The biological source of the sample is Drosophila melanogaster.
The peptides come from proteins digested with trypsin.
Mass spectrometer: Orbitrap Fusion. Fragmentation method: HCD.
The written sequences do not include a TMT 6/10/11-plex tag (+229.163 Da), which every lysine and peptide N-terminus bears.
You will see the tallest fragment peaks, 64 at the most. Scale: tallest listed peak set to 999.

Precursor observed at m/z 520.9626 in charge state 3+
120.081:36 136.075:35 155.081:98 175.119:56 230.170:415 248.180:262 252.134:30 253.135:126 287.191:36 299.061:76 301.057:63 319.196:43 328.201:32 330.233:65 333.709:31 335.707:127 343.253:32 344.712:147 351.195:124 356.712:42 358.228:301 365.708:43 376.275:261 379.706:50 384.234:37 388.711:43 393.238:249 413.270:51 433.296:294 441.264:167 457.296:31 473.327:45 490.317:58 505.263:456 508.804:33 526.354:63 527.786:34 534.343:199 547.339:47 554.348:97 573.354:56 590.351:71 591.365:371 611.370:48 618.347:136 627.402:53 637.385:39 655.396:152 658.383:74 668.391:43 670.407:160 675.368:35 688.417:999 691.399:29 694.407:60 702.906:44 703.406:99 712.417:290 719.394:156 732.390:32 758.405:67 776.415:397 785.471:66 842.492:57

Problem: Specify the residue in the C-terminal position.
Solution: Residue: lysine (K).

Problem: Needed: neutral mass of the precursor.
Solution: It is 1559.866 Da, since (m/z − 1.00728) × 3 gives that value.

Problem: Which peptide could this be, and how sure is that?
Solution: {"GAM(ox)LTGPPGTGK": "99%"}

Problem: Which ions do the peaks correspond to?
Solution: 155.081 = int GP, 230.170 = intact tag, 252.134 = int GPP, 287.191 = b1, 330.233 = a2, 335.707 = y5-H2O++, 344.712 = y5++, 358.228 = b2, 376.275 = y1, 384.234 = y6-H2O++, 393.238 = y6++, 433.296 = y2, 441.264 = b3-CH4SO, 505.263 = b3, 534.343 = y3, 554.348 = b4-CH4SO, 573.354 = y4-H2O, 590.351 = a4, 591.365 = y4, 618.347 = b4, 655.396 = b5-CH4SO, 670.407 = y5-H2O, 688.417 = y5, 691.399 = a5, 712.417 = b6-CH4SO, 719.394 = b5, 758.405 = b6-H2O, 776.415 = b6, 785.471 = y6, 842.492 = y7